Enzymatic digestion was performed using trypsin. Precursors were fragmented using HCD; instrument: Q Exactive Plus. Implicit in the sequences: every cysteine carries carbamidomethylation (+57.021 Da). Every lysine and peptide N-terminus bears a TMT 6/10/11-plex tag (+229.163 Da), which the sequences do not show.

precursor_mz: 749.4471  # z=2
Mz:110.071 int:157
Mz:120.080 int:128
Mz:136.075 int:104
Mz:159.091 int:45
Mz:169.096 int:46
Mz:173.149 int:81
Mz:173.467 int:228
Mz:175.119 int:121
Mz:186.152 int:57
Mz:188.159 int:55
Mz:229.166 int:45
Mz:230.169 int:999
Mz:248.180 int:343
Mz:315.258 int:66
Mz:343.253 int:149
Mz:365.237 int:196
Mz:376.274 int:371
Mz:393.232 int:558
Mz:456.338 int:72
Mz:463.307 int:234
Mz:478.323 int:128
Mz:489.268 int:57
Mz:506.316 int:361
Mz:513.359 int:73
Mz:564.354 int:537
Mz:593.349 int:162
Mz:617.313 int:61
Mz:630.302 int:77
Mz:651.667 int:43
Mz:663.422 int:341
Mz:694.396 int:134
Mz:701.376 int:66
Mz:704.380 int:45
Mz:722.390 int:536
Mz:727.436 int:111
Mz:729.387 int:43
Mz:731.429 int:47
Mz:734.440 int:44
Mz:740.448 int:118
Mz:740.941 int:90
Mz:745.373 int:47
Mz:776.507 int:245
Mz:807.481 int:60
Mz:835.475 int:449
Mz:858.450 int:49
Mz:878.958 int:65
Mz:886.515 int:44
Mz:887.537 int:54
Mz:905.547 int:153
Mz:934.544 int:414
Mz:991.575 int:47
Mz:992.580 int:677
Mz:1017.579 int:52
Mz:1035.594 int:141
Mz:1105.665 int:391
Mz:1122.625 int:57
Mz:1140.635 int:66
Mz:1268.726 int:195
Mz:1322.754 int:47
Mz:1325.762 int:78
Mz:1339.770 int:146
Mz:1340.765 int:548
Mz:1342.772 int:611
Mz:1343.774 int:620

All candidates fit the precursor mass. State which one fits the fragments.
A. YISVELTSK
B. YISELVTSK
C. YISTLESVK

Option B, YISELVTSK. Counting the matched b and y ions gives 12 for A, 16 for B and 10 for C.

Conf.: 0.99
Labelled peaks: 136.075 -> imm(Y), 230.169 -> cleaved tag, 365.237 -> a1, 376.274 -> y1, 393.232 -> b1, 463.307 -> y2, 478.323 -> a2, 506.316 -> b2, 564.354 -> y3, 593.349 -> b3, 663.422 -> y4, 694.396 -> a4, 704.380 -> b4-H2O, 722.390 -> b4, 740.448 -> precursor-H2O^2+, 740.941 -> precursor-NH3^2+, 776.507 -> y5, 807.481 -> a5, 835.475 -> b5, 887.537 -> y6-H2O, 905.547 -> y6, 934.544 -> b6, 992.580 -> y7, 1017.579 -> b7-H2O, 1035.594 -> b7, 1105.665 -> y8, 1122.625 -> b8